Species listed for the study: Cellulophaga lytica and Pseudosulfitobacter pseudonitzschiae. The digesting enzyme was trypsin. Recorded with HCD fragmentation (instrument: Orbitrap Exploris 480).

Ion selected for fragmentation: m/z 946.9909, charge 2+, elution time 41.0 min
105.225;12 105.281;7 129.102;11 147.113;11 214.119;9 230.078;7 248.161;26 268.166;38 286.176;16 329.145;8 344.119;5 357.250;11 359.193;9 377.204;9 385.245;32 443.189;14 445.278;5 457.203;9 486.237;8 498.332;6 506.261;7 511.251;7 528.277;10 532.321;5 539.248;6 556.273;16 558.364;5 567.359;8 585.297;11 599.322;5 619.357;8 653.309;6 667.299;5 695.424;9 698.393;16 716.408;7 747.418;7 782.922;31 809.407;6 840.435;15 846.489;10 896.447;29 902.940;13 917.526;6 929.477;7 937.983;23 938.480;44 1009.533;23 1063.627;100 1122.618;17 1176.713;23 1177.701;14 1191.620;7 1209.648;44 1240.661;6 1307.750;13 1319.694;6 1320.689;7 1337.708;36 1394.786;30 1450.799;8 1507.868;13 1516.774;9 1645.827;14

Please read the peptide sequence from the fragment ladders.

Precursor record: m/z 946.9909 | charge 2+ | neutral mass 1891.967 Da.

The y-ion series, read from the C-terminus, with a start of 19.018 (water plus a proton):
y1 147.113: +128.095 = K
y2 248.161: +101.048 = T
y3 377.204: +129.043 = E
y5 653.309: +276.105 = perhaps E + F (order unknown)
y7 896.447: +243.138 = perhaps D + K, or R + S (order unknown)
y8 1009.533: +113.086 = L/I
y9 1122.618: +113.085 = L/I
y10 1209.648: +87.030 = S
y11 1337.708: +128.060 = Q
y12 1450.799: +113.091 = L/I
Interval from the last y ion to the full peptide (MH+): 442.18 = a gap, left open

The b-ion series, read from the N-terminus, with a start of 1.007 (one proton):
b2 214.119: +213.112 = perhaps G + R, or N + V (order unknown)
b3 329.145: +115.026 = D
b4 443.189: +114.044 = N
b5 556.273: +113.084 = L/I
b 1240.661: +684.388 = a gap, left open
b 1516.774: +276.113 = perhaps E + F (order unknown)
b 1645.827: +129.053 = E
Gap between the last b ion and the whole peptide (MH+, less water): 229.14 = perhaps K + T (order unknown)

Reading, N- to C-terminus: <213.112>DNLQSLL<243.138><276.113>ETK (unresolved stretches are given as masses). Read L as L or I.

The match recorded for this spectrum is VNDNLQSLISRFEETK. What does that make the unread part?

VN accounts for the 213.112 gap (calc. 213.111).
SR accounts for the 243.138 gap (calc. 243.133).
FE accounts for the 276.113 gap (calc. 276.111).
Total: 1891.964 Da calculated, 1891.967 Da from the precursor.

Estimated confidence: 99%
Annotated peaks: y1-18 129.102; y1 147.113; b2 214.119; int(ND) 230.078; y2 248.161; b3 329.145; int(NDN) 344.119; y3-18 359.193; y3 377.204; b4 443.189; int(NDNL) 457.203; a5 528.277; b5-17 539.248; b5 556.273; y5 653.309; b6-17 667.299; y13^2+ 782.922; y14^2+ 840.435; y7 896.447; p-18^2+ 937.983; p-17^2+ 938.480; y8 1009.533; y9 1122.618; y10 1209.648; b11 1240.661; y11-18 1319.694; y11-17 1320.689; y11 1337.708; y12 1450.799; b13 1516.774; b14 1645.827
Probably mixed in: ATLVISMLPASLHIQVAK, charge 2, m/z 946.56; its peaks: b3 286.176; b4 385.245; y4 445.278; b5 498.332; y5 558.364; y6 695.424; y10 1063.627; y11 1176.713; y12 1307.750; y13 1394.786; y14 1507.868